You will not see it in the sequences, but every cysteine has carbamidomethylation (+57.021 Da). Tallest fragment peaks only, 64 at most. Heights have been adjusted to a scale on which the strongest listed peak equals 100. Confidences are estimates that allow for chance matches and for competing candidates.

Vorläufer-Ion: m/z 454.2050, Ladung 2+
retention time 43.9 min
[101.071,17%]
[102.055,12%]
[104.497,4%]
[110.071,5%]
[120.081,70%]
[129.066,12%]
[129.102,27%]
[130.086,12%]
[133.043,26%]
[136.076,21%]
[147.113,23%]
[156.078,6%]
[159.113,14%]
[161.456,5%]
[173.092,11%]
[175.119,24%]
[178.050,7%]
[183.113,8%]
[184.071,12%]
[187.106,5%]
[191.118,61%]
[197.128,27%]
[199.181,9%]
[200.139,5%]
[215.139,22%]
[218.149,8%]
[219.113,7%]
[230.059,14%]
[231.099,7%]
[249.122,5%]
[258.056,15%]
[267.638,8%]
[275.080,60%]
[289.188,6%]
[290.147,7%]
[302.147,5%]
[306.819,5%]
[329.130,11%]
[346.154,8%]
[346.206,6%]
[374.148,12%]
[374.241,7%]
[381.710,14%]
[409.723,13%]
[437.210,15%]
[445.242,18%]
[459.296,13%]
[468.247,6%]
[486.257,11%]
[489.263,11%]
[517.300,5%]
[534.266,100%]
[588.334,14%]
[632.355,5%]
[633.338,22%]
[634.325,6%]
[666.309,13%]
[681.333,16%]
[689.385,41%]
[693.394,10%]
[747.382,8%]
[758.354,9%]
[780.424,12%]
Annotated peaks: y1 at 175.119, y2 at 290.147, y3 at 437.210, y4 at 534.266, y4^2 at 267.638, y5 at 633.338, y6 at 747.382, b2 at 275.080, b3 at 374.148, b2-17 at 258.056, a1 at 133.043, a3 at 346.154, Imm-F at 120.081
Top hit: CNVPFDR [secure]
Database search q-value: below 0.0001
Neutral mass: 906.395 Da

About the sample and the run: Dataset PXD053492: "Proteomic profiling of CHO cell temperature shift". The sample was taken from Cricetulus griseus. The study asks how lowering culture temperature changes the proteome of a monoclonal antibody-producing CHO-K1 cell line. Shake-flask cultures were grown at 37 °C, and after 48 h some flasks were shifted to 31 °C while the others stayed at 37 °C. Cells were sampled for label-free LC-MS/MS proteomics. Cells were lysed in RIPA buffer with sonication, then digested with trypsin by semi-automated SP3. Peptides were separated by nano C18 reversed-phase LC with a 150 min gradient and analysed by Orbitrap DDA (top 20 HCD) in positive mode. Recorded for this sample: strain: CHO-K1 (monoclonal antibody producing); material: cells; medium: SFM-II; treatment: temperature shift to 31 °C. Digest: trypsin. Fragmentation: HCD; instrument: Orbitrap Eclipse.